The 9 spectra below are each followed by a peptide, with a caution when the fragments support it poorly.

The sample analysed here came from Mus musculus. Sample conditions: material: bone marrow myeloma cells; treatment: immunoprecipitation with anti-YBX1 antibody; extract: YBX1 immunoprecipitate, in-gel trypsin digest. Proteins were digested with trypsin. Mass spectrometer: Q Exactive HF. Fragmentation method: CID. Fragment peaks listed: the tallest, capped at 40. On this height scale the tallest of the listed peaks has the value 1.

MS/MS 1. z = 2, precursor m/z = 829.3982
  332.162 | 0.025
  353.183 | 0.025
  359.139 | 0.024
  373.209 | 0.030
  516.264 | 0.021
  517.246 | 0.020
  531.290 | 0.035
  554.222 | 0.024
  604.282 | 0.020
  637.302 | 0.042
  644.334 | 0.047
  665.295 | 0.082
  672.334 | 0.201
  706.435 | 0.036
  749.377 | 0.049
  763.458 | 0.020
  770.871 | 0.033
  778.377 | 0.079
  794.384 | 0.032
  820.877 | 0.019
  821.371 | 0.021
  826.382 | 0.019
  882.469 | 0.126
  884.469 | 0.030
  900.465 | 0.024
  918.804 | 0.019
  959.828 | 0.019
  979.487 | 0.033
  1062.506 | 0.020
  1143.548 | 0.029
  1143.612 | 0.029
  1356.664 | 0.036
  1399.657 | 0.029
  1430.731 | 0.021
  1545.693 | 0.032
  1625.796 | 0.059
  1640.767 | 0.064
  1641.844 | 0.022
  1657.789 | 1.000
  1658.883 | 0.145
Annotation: 531.290 [y4+] | 979.487 [y8+] | 353.183 [b3+ +QIE(-18.01)] | 826.382 [b6+ +YYF] | 820.877 [p-NH3++] | 1657.789 [p+] | 821.371 [p-NH3++ isotope]
Top hit: QIE(-18.01)YYFSVDNLER
Confidence in the match: doubtful, 35%
Other possibilities: anything else - leaning, 65%

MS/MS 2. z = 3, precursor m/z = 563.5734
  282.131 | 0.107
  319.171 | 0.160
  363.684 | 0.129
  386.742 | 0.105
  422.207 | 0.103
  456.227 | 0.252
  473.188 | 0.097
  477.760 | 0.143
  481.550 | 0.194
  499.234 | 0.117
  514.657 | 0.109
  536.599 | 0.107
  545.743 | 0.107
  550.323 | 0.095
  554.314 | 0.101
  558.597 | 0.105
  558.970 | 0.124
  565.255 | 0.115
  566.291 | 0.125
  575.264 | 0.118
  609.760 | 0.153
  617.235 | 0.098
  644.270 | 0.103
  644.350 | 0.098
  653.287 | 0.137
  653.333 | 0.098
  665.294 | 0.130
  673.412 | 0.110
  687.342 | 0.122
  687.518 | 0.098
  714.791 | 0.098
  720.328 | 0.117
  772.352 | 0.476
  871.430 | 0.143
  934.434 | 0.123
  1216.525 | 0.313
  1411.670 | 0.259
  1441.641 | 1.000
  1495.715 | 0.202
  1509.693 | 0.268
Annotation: 319.171 [y3+ +SGR] | 456.227 [y4+ +H] | 772.352 [y7+ +GC(+57.02)V] | 871.430 [y8+ +V] | 1216.525 [y11+ +C(+57.02)GQ] | 1441.641 [y13+ +PQ] | 473.188 [b4+]
Top hit: SC(+57.02)PQC(+57.02)GQVGC(+57.02)VHSGR
Confidence in the match: fairly confident, 90%
Other possibilities: none in contention
Modified residues: carbamidomethylation on C2, carbamidomethylation on C5 and carbamidomethylation on C10 | Molecular formula: C64H105N25O23S3 | Share of listed intensity explained: 37% | Species: Mus musculus

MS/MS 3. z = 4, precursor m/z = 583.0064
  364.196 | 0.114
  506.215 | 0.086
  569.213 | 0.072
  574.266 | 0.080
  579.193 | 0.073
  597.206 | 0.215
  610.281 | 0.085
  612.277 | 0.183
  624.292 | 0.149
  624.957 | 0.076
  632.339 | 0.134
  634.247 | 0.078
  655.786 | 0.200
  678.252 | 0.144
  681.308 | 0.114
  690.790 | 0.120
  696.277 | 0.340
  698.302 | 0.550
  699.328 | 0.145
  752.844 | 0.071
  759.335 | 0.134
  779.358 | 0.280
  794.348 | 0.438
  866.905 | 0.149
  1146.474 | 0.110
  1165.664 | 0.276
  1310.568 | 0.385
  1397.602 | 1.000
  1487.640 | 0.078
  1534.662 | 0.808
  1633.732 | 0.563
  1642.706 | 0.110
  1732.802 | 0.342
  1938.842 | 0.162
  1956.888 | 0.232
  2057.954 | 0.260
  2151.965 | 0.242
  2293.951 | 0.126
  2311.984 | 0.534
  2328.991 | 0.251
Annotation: 779.358 [y6+] | 612.277 [y9++ +C(+57.02)QR] | 1310.568 [y10+ +S] | 655.786 [y10++] | 1397.602 [y11+ +S] | 1534.662 [y12+ +H] | 1633.732 [y13+ +V] | 1732.802 [y14+ +V] | 866.905 [y14++] | 1956.888 [y16+ +SH] | 2057.954 [y17+ +T] | 597.206 [b5+] | 696.277 [b6+ +V] | 690.790 [y11-NH3++] | 2151.965 [y18-NH3+] | 579.193 [b5-H2O+] | 569.213 [a5+] | 2328.991 [p+]
Top hit: C(+57.02)Q(-17.03)TSHVVHSSC(+57.02)QRPC(+57.02)YSPR
Confidence in the match: fairly confident, 85%
Other possibilities: anything else - doubtful, 15%
Modified residues: carbamidomethylation on C1, ammonia loss on Q2, carbamidomethylation on C11 and carbamidomethylation on C15 | Molecular formula: C94H145N33O31S3 | Share of listed intensity explained: 60% | Species: Mus musculus

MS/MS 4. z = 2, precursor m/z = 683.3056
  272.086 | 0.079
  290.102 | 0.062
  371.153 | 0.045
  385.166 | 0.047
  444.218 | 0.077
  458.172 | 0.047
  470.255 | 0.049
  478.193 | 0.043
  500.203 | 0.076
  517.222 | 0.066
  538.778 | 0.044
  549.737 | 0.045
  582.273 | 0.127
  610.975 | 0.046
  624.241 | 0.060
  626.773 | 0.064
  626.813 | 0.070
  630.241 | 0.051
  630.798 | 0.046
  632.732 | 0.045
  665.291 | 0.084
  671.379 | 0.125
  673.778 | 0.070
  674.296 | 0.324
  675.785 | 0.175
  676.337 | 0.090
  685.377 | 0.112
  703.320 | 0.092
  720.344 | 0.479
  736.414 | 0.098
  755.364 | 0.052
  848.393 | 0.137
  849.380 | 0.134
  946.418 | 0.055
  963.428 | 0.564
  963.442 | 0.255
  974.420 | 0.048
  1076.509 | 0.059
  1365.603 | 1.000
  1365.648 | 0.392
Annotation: 720.344 [y6+] | 849.380 [y7+ +E] | 963.428 [y8+ +N] | 1076.509 [y9+ +I] | 582.273 [y10++ +S] | 290.102 [b3+ +N(+0.98)SS] | 517.222 [b5+ +IN] | 703.320 [y6-NH3+] | 272.086 [b3-H2O+] | 385.166 [b4-H2O+] | 500.203 [b5-NH3+] | 674.296 [p-H2O++] | 1365.603 [p+]
Top hit: N(+0.98)SSINEGSTYHR
Confidence in the match: fairly confident, 85%
Other possibilities: anything else - doubtful, 15%
Modified residues: deamidation on N1 | Molecular formula: C55H84N18O23 | Share of listed intensity explained: 56% | Species: Mus musculus

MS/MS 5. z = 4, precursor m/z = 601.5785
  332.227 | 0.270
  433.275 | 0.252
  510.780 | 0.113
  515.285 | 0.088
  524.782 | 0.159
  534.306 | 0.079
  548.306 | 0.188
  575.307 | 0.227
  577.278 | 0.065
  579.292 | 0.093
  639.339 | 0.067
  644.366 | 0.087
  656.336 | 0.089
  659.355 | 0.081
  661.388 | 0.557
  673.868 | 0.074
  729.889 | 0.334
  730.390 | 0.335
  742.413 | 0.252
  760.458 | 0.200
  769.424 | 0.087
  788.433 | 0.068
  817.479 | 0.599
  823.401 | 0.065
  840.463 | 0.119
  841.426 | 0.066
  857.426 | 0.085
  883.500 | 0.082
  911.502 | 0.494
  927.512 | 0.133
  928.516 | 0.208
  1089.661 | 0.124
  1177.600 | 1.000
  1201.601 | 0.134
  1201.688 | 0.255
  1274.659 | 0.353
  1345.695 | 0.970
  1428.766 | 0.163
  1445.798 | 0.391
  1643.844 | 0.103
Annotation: 332.227 [y3+ +GKK] | 433.275 [y4+ +T] | 548.306 [y5+ +D] | 661.388 [y6+ +L] | 760.458 [y7+ +V] | 817.479 [y8+ +G] | 656.336 [b5+] | 769.424 [b6+ +L] | 840.463 [b7+ +A] | 911.502 [b8+ +A] | 524.782 [b9++ +H] | 1177.600 [b10+ +E] | 1274.659 [b11+ +P] | 1345.695 [b12+ +A] | 729.889 [b13++ +I] | 1643.844 [b15+ +QG] | 928.516 [b17++ +VL] | 644.366 [y6-NH3+] | 927.512 [y9-H2O+] | 883.500 [a8+] | 730.390 [b13++ isotope]
Top hit: (+57.02)-RLEAELAAHEPAIQGVLDTGKK
Confidence in the match: tentative, 60%
Other possibilities: RLEAE(+57.02)LAAHEPAIQGVLDTGKK - doubtful, 5%; RLE(+57.02)AELAAHEPAIQGVLDTGKK - doubtful, 5%; anything else - doubtful, 30%

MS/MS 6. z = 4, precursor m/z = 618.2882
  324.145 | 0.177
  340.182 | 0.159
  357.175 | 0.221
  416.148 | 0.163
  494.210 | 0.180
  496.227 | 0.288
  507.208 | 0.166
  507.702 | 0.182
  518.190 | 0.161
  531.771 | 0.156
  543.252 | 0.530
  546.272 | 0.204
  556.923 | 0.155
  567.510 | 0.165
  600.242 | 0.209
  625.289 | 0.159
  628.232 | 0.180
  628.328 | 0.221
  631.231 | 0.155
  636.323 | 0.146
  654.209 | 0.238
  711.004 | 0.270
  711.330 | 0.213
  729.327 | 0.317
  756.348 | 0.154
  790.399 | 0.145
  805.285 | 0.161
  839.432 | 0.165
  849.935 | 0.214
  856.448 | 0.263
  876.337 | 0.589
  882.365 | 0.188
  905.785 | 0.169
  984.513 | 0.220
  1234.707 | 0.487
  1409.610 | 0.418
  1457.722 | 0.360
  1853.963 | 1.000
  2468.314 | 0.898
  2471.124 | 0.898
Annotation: 543.252 [y5+] | 729.327 [y6+ +W] | 636.323 [y10++] | 1457.722 [y11+ +W] | 631.231 [b5+] | 805.285 [b7+ +SS] | 876.337 [b8+ +A] | 507.208 [b9++ +H] | 600.242 [b10++ +W] | 1409.610 [b12+ +PI] | 756.348 [b18+++] | 711.330 [y6-H2O+] | 324.145 [b3-H2O+]
Top hit: GFHC(+57.02)ESSAHWPIFK(+57.02)WSHDGK
Confidence in the match: doubtful, 35%
Other possibilities: anything else - leaning, 65%

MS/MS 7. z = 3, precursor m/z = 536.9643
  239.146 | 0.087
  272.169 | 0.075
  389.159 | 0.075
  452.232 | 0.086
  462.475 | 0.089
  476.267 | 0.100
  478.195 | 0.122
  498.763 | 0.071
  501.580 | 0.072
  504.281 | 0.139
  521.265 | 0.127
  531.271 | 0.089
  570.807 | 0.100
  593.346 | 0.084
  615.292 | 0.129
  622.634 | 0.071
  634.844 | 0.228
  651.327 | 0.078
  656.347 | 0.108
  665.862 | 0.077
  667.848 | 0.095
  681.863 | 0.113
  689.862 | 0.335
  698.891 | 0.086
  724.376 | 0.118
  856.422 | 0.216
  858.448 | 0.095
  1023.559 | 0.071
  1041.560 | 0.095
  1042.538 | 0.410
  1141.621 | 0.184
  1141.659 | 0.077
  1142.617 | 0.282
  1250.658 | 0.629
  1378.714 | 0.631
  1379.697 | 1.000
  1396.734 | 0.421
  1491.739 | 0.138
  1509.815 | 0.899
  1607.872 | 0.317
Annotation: 656.347 [y5+] | 856.422 [y7+ +AE] | 1041.560 [y8+ +K(+57.02)] | 521.265 [y8++] | 570.807 [y9++ +V] | 634.844 [y10++ +Q] | 1396.734 [y11+ +Q] | 1509.815 [y12+ +L] | 1250.658 [y10-H2O+] | 1378.714 [y11-H2O+] | 1379.697 [y11-NH3+] | 689.862 [y11-H2O++] | 1023.559 [b9-NH3+]
Top hit: VLQQVK(+57.02)AESEHKR
Confidence in the match: leaning, 75%
Other possibilities: anything else - doubtful, 25%

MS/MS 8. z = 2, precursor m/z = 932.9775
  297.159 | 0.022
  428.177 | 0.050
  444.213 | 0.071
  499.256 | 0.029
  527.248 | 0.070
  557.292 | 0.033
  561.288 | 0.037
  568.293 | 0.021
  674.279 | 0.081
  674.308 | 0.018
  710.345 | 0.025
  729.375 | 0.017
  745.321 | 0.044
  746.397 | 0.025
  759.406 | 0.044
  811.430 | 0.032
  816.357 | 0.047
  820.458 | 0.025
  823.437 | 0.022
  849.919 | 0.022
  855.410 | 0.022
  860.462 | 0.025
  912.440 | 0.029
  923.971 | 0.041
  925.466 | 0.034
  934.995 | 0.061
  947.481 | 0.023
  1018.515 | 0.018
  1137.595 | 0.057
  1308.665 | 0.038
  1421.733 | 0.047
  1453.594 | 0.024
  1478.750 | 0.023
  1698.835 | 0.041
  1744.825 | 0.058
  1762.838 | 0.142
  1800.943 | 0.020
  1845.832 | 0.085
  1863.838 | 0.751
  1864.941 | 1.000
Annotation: 561.288 [y5+] | 811.430 [y7+ +HL] | 1137.595 [y11+] | 1308.665 [y13+ +GN] | 1421.733 [y14+ +L] | 444.213 [b4+] | 557.292 [b5+ +L] | 912.440 [b9+] | 823.437 [y16-H2O++] | 297.159 [b3-H2O+] | 710.345 [b7-H2O+] | 923.971 [p-H2O++] | 1864.941 [p+]
Top hit: (+57.02)-GSLELGNPSAAHLGDELK
Confidence in the match: doubtful, 35%
Other possibilities: anything else - leaning, 65%

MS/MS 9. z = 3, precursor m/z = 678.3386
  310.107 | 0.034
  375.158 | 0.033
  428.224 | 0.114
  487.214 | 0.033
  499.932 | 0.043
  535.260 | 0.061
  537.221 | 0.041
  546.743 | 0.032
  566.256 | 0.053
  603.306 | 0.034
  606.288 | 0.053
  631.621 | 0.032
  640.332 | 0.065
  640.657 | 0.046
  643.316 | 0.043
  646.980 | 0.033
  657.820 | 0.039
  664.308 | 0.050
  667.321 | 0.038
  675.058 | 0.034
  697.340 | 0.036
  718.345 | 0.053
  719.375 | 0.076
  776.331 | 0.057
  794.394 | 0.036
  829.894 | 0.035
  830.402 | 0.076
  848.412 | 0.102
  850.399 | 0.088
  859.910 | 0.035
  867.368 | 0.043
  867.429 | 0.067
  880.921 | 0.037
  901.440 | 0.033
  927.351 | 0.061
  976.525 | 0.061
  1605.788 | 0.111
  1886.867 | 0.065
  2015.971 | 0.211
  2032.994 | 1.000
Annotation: 535.260 [y4+] | 606.288 [y5+ +A] | 719.375 [y6+ +L] | 848.412 [y7+ +E] | 976.525 [y8+ +K] | 603.306 [y10++ +DN] | 718.345 [y12++ +ET] | 1605.788 [y14+ +GL] | 867.429 [y15++ +Q] | 428.224 [b3+ +(+57.02)-NKQ] | 657.820 [b11++] | 829.894 [b14++ +LAC(+57.02)] | 1886.867 [b16+ +EV] | 830.402 [y7-H2O+] | 794.394 [y14-H2O++] | 2032.994 [p+] | 487.214 [int(DNKE)]
Top hit: (+57.02)-NKQGLETDNKELAC(+57.02)EVK
Confidence in the match: tentative, 60%
Other possibilities: NK(+57.02)QGLETDNKELAC(+57.02)EVK - doubtful, 15%; anything else - doubtful, 25%